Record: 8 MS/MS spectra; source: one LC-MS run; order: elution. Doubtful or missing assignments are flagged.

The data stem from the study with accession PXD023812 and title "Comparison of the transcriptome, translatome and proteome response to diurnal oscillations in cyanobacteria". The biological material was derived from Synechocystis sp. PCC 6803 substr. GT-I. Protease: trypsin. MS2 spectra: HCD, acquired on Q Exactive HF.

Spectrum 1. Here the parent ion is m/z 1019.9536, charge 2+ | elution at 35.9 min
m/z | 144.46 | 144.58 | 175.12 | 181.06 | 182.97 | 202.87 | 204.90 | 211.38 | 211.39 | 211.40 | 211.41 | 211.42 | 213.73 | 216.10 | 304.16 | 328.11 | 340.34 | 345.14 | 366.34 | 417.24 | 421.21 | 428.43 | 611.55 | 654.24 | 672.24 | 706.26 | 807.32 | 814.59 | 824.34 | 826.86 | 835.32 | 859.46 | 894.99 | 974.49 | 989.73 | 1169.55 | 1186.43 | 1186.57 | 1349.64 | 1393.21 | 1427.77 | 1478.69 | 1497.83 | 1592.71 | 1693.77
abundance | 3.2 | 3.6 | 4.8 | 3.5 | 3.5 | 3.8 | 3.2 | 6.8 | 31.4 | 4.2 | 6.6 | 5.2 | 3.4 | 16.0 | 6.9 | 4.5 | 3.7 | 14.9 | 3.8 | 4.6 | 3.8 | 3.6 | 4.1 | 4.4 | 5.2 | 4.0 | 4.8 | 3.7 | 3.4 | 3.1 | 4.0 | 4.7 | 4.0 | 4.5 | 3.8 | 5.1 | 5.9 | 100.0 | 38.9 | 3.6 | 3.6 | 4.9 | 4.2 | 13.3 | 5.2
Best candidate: SQETNEYPDDSLNQIER with an M+1 precursor
Certainty: very strong, 99%
Calculated mass: 2036.8923 Da; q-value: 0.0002; Source protein: Sll1265 protein (sll1265, P73551); Precursor neutral mass: 2037.893 Da (M+1 peak)
Fragment matches: 175.12 (y1) | 216.10 (b2) | 304.16 (y2) | 328.11 (b3-NH3) | 345.14 (b3) | 417.24 (y3) | 672.24 (b6-NH3) | 859.46 (y7) | 974.49 (y8) | 1169.55 (y10-NH3) | 1186.57 (y10) | 1349.64 (y11) | 1478.69 (y12) | 1592.71 (y13) | 1693.77 (y14)

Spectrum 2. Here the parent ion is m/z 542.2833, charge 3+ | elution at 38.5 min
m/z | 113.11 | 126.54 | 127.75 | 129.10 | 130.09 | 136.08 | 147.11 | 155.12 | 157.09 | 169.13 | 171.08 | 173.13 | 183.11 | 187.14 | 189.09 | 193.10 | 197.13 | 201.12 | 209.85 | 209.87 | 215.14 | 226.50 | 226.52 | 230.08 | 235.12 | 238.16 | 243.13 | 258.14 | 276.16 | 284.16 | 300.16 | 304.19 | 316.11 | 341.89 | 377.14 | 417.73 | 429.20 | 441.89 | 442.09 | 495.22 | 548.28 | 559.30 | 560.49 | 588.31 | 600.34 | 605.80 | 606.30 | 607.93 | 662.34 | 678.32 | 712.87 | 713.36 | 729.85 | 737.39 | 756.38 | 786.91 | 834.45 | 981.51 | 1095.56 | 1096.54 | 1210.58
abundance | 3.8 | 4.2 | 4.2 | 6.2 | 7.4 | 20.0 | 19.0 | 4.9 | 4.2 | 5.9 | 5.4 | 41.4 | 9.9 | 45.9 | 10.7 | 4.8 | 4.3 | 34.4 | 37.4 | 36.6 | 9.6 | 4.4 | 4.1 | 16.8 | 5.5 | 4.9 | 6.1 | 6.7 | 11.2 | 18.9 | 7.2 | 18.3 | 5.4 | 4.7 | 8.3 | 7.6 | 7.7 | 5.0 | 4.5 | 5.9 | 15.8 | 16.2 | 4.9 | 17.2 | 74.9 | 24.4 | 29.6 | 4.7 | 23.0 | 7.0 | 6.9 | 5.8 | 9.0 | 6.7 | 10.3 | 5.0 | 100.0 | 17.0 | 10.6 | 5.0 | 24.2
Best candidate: ISTLDNFPHPNIEK
Certainty: very strong, 99%
Calculated mass: 1623.8257 Da; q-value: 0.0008; Source protein: Sll1784 protein (sll1784, P73601); Precursor neutral mass: 1623.828 Da
Fragment matches: 129.10 (y1-H2O) | 130.09 (y1-NH3) | 147.11 (y1) | 171.08 (ST-H2O internal) | 173.13 (a2) | 183.11 (b2-H2O) | 187.14 (TL-CO internal) | 189.09 (ST internal) | 197.13 (TL-H2O internal) | 201.12 (b2) | 215.14 (TL internal) | 230.08 (DN internal) | 235.12 (PH internal) | 243.13 (IE internal) | 258.14 (y2-H2O) | 276.16 (y2) | 284.16 (b3-H2O) | 377.14 (DNF internal) | 417.73 (y7++) | 441.89 (y11+++) | 548.28 (y9++) | 559.30 (PHPNI internal) | 600.34 (y5) | 605.80 (y10++) | 606.30 (y10++ M+1) | 662.34 (y11++) | 712.87 (y12++) | 737.39 (y6) | 756.38 (y13++) | 834.45 (y7) | 981.51 (y8) | 1095.56 (y9) | 1210.58 (y10)

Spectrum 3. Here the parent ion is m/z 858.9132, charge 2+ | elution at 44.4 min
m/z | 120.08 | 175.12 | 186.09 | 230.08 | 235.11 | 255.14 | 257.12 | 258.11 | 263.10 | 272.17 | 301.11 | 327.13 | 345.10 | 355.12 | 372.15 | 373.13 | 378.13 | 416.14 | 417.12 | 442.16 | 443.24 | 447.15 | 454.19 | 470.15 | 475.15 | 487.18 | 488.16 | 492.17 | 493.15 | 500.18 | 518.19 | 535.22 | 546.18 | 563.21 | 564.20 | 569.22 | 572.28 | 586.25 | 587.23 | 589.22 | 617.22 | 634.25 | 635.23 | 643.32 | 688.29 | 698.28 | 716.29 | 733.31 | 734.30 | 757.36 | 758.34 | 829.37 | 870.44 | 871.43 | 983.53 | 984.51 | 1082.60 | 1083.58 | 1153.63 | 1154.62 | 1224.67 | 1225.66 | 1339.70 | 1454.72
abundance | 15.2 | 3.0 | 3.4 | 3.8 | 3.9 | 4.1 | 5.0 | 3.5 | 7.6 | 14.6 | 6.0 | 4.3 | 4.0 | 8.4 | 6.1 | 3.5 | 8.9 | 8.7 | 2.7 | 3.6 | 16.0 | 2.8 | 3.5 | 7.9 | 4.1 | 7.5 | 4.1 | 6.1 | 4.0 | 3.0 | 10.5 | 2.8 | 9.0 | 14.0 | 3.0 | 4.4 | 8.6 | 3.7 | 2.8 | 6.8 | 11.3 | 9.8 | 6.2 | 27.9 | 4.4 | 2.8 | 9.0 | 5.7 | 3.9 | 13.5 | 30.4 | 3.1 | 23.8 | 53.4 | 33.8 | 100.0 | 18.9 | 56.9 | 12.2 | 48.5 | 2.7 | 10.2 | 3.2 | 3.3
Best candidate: FDDNAAVIIN(+0.98)AEGNPR
Certainty: strong, 95%
Calculated mass: 1715.8115 Da; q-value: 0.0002; Source protein: Large ribosomal subunit protein uL14 (rplN, P73310); Precursor neutral mass: 1715.812 Da
Fragment matches: 120.08 (F immonium) | 175.12 (y1) | 186.09 (NA internal) | 230.08 (DN internal) | 235.11 (a2) | 255.14 (y2-NH3) | 257.12 (NAA internal) | 258.11 (AEG internal) | 263.10 (b2) | 272.17 (y2) | 301.11 (DNA internal) | 345.10 (DDN internal) | 372.15 (DNAA internal) | 373.13 (N(+0.98)AEG internal) | 378.13 (b3) | 416.14 (DDNA internal) | 443.24 (y4) | 475.15 (b4-NH3) | 492.17 (b4) | 535.22 (a5) | 546.18 (b5-NH3) | 563.21 (b5) | 572.28 (y5) | 617.22 (b6-NH3) | 634.25 (b6) | 643.32 (y6) | 716.29 (b7-NH3) | 733.31 (b7) | 758.34 (y7) | 829.37 (b8-NH3) | 871.43 (y8) | 984.51 (y9) | 1083.58 (y10) | 1154.62 (y11) | 1225.66 (y12) | 1339.70 (y13) | 1454.72 (y14)

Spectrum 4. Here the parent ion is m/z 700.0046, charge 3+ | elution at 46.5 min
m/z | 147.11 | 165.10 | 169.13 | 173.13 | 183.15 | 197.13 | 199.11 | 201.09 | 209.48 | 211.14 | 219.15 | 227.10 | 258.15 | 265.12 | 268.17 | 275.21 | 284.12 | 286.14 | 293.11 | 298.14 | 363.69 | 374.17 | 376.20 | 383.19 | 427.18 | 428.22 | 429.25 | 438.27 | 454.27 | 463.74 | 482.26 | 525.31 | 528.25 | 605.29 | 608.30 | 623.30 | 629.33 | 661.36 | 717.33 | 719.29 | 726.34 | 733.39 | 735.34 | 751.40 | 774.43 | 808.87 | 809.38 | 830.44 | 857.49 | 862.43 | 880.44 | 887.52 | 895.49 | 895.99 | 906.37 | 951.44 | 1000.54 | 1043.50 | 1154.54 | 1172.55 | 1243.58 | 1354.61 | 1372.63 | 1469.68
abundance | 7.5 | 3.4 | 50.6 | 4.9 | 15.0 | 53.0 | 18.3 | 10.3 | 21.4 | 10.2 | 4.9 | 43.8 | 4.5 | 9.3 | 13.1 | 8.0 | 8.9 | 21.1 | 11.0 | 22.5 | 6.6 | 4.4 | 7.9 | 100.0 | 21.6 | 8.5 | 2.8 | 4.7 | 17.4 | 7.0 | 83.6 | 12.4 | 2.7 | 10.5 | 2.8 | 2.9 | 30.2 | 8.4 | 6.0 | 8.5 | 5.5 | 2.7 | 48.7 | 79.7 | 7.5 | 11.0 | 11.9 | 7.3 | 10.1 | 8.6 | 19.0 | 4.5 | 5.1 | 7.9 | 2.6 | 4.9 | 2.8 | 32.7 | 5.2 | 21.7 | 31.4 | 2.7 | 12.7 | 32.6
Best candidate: (+26.02)-VAADVFPEAEYEPESYKK
Certainty: strong, 90%
Calculated mass: 2096.9943 Da; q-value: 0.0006; Source protein: Trigger factor (tig, Q55511); Precursor neutral mass: 2096.992 Da
Fragment matches: 147.11 (y1) | 169.13 (a2) | 197.13 (b2) | 199.11 (PE-CO internal) | 201.09 (EA internal) | 227.10 (PE internal) | 265.12 (EY-CO internal) | 268.17 (b3) | 275.21 (y2) | 286.14 (ADV internal) | 293.11 (EY internal) | 298.14 (PEA internal) | 374.17 (FPE internal) | 376.20 (y6++) | 383.19 (b4) | 427.18 (PEAE internal) | 438.27 (y3) | 454.27 (a5) | 482.26 (b5) | 525.31 (y4) | 605.29 (PESYK internal) | 629.33 (b6) | 719.29 (PEAEYE internal) | 726.34 (y12-H2O++) | 733.39 (y6-H2O) | 735.34 (y12++) | 751.40 (y6) | 808.87 (y13++) | 809.38 (y13++ M+1) | 862.43 (y7-H2O) | 880.44 (y7) | 951.44 (y16++) | 1043.50 (y8) | 1154.54 (y9-H2O) | 1172.55 (y9) | 1243.58 (y10) | 1354.61 (y11-H2O) | 1372.63 (y11) | 1469.68 (y12)

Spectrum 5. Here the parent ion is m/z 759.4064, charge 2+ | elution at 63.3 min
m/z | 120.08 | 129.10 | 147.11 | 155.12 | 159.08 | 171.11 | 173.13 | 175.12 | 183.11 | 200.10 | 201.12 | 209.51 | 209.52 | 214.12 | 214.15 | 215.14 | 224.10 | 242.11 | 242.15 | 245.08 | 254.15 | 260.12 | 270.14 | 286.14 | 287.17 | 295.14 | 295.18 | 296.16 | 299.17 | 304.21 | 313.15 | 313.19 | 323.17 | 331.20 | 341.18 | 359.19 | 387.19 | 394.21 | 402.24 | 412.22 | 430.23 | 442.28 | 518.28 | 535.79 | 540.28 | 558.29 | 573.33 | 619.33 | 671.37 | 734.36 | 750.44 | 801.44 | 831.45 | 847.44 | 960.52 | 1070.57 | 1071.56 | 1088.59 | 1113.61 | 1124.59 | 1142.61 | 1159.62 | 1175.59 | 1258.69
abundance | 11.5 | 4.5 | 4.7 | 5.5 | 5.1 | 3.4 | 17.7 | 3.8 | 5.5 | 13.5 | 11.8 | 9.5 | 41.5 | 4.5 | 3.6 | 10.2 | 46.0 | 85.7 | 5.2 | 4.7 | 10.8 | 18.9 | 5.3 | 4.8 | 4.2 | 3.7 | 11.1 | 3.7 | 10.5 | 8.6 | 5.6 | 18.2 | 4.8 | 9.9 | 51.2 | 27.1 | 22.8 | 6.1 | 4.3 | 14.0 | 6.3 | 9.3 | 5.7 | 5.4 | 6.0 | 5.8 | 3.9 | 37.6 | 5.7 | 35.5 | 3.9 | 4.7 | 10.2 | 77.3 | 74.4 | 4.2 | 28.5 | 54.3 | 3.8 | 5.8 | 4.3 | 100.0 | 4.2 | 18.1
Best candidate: ASTVAQIIDTLT(+27.99)EK
Certainty: moderate, 65%
Precursor neutral mass: 1516.798 Da
Fragment matches: 129.10 (y1-H2O) | 147.11 (y1) | 159.08 (b2) | 171.11 (VA internal) | 173.13 (TV-CO internal) | 183.11 (TV-H2O internal) | 200.10 (AQ internal) | 201.12 (TV internal) | 214.15 (QI-CO internal) | 215.14 (TL internal) | 242.11 (b3-H2O) | 242.15 (QI internal) | 260.12 (b3) | 299.17 (VAQ internal) | 313.19 (AQI internal) | 331.20 (a4) | 341.18 (b4-H2O) | 359.19 (b4) | 387.19 (y3-H2O) | 402.24 (a5) | 412.22 (b5-H2O) | 430.23 (b5) | 518.28 (y4) | 535.79 (y9-H2O++) | 540.28 (b6-H2O) | 558.29 (b6) | 619.33 (y5) | 671.37 (b7) | 734.36 (y6) | 847.44 (y7) | 960.52 (y8) | 1070.57 (y9-H2O) | 1071.56 (y9-NH3) | 1088.59 (y9) | 1113.61 (b11) | 1159.62 (y10) | 1258.69 (y11)

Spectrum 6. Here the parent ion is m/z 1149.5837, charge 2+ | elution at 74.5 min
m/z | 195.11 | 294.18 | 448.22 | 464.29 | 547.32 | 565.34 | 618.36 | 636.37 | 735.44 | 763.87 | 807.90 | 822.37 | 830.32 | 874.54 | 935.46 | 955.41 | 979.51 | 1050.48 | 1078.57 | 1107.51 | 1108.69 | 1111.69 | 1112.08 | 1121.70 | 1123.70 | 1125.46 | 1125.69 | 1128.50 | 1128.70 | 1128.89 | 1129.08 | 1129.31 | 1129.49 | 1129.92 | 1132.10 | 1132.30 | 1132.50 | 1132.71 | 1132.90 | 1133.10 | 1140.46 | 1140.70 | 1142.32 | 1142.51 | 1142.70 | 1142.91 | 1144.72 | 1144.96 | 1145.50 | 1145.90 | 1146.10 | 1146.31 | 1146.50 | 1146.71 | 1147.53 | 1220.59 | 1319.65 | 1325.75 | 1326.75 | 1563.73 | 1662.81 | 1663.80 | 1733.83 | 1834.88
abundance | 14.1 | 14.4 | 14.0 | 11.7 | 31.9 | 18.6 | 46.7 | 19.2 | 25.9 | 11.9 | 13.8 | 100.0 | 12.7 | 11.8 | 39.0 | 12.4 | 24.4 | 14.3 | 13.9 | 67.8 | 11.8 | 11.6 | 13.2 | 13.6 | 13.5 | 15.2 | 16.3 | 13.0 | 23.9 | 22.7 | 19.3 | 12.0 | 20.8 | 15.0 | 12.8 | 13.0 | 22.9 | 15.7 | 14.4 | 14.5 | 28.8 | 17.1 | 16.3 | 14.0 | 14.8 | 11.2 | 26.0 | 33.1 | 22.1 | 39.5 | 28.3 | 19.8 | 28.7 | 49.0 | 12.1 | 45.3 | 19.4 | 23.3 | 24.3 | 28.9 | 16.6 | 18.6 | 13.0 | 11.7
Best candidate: (+26.02)-VGAPLTAVDEVLGDLPGGYGESR
Certainty: moderate, 80%
Precursor neutral mass: 2297.153 Da
Fragment matches: 448.22 (y4) | 464.29 (b5) | 547.32 (b6-H2O) | 565.34 (b6) | 618.36 (b7-H2O) | 636.37 (b7) | 735.44 (b8) | 822.37 (y8) | 935.46 (y9) | 979.51 (b10) | 1050.48 (y10) | 1078.57 (b11) | 1107.51 (y11) | 1220.59 (y12) | 1319.65 (y13) | 1563.73 (y15) | 1662.81 (y16) | 1663.80 (y16 M+1) | 1733.83 (y17) | 1834.88 (y18)

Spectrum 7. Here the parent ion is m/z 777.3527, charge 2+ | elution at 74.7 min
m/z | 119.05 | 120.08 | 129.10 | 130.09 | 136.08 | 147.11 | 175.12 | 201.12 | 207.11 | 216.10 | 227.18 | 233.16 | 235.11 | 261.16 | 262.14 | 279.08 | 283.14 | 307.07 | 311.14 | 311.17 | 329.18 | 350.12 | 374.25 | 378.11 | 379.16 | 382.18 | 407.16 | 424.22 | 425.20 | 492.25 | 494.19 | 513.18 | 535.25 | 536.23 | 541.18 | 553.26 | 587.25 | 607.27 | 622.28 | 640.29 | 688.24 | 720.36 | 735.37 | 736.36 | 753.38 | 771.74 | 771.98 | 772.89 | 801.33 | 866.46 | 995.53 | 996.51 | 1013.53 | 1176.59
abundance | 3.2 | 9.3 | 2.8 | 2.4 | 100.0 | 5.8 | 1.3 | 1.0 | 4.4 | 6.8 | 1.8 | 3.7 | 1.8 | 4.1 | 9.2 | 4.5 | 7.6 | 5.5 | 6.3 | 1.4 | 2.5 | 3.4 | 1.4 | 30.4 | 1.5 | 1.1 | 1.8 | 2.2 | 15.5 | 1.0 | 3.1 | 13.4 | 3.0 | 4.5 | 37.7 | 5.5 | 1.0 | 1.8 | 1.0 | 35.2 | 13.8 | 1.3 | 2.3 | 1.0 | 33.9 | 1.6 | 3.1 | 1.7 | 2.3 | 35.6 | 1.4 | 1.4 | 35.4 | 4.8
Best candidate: C(+39.99)YAYFLLSQYDK
Certainty: moderate, 75%
Precursor neutral mass: 1552.691 Da
Fragment matches: 120.08 (F immonium) | 129.10 (y1-H2O) | 130.09 (y1-NH3) | 136.08 (Y immonium) | 147.11 (y1) | 201.12 (LS internal) | 207.11 (YA-CO internal) | 216.10 (SQ internal) | 227.18 (LL internal) | 233.16 (FL-CO internal) | 235.11 (YA internal) | 261.16 (FL internal) | 262.14 (y2) | 279.08 (a2) | 283.14 (YF-CO internal) | 307.07 (b2) | 311.14 (YF internal) | 311.17 (LSQ-H2O internal) | 329.18 (LSQ internal) | 350.12 (a3) | 374.25 (FLL internal) | 378.11 (b3) | 379.16 (SQY internal) | 382.18 (AYF internal) | 407.16 (QYD internal) | 424.22 (YFL internal) | 425.20 (y3) | 492.25 (LSQY internal) | 494.19 (SQYD internal) | 513.18 (a4) | 535.25 (y4-H2O) | 536.23 (y4-NH3) | 541.18 (b4) | 553.26 (y4) | 622.28 (y5-H2O) | 640.29 (y5) | 688.24 (b5) | 735.37 (y6-H2O) | 736.36 (y6-NH3) | 753.38 (y6) | 801.33 (b6) | 866.46 (y7) | 995.53 (y8-H2O) | 996.51 (y8-NH3) | 1013.53 (y8) | 1176.59 (y9)

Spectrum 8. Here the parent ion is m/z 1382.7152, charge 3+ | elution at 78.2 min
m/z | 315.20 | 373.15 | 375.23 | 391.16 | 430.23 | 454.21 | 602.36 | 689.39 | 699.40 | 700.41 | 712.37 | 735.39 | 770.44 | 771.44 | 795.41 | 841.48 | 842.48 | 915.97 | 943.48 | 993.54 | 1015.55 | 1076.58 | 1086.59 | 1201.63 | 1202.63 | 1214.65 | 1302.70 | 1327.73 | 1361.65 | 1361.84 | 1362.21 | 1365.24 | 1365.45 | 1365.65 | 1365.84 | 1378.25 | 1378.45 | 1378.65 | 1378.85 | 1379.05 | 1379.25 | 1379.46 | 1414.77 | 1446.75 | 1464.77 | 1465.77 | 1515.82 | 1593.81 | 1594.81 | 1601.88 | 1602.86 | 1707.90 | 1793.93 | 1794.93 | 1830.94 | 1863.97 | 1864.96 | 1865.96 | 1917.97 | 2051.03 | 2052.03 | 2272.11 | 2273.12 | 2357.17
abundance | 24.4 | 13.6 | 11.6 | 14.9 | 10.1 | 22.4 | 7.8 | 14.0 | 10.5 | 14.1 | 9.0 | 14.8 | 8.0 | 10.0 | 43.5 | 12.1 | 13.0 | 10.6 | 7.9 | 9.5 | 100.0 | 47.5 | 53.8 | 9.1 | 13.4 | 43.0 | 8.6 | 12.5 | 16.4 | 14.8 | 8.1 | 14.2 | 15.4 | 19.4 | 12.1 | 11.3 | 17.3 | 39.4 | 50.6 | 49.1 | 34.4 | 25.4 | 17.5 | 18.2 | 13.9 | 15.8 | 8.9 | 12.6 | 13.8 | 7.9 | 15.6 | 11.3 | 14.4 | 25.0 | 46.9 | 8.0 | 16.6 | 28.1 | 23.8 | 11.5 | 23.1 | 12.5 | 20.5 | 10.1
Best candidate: VELPPMQPLAPLMAIADPDNLSPMSTSIQAPTQSGGLSLR with an M+2 precursor
Certainty: strong, 90%
Calculated mass: 4143.1054 Da; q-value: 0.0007; Source protein: Putative methyl-accepting chemotaxis protein sll0041 (sll0041, Q55445); Precursor neutral mass: 4145.124 Da (M+2 peak)
Fragment matches: 375.23 (y3) | 430.23 (TSIQ internal) | 454.21 (PPMQ internal) | 602.36 (y6) | 689.39 (y7) | 795.41 (b7) | 915.97 (y18++) | 1015.55 (y10) | 1076.58 (b10) | 1086.59 (y11) | 1214.65 (y12) | 1327.73 (y13) | 1414.77 (y14) | 1515.82 (y15) | 1601.88 (b15) | 1602.86 (y16) | 1830.94 (y18) | 1917.97 (y19) | 2357.17 (y23)